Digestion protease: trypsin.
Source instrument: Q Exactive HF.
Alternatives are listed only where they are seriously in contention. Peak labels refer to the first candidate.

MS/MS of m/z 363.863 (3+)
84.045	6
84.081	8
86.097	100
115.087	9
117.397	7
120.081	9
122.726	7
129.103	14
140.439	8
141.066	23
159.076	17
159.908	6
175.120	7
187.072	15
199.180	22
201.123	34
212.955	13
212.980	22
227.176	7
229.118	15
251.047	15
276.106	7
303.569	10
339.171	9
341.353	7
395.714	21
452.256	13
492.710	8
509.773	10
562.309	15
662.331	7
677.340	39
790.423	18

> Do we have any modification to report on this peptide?
No, there is none to report.

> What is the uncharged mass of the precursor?
It comes to 1088.567 Da, via (m/z − 1.00728) × 3.

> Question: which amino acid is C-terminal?
Lysine (K).

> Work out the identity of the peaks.
ion	m/z
imm. Q-NH3	84.045
imm. K-NH3	84.081
imm. L/I	86.097
y1-H2O	129.103
a2	159.076
b2	187.072
int. IL-CO	199.180
int. DI-CO	201.123
int. IL	227.176
int. DI	229.118
y5++	339.171
y6++	395.714
y7++	452.256
y8++	509.773
y4	562.309
y5	677.340
y6	790.423

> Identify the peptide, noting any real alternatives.
ADILDQMRK, very strong

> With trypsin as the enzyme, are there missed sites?
The count is 1, after R8.

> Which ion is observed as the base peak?
The peak at m/z 86.097 is the ion imm. L/I, which here means the immonium ion of leucine or isoleucine.

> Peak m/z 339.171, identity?
That's y5++ at m/z 339.171, in other words the last 5 residues (DQMRK), charge 2+.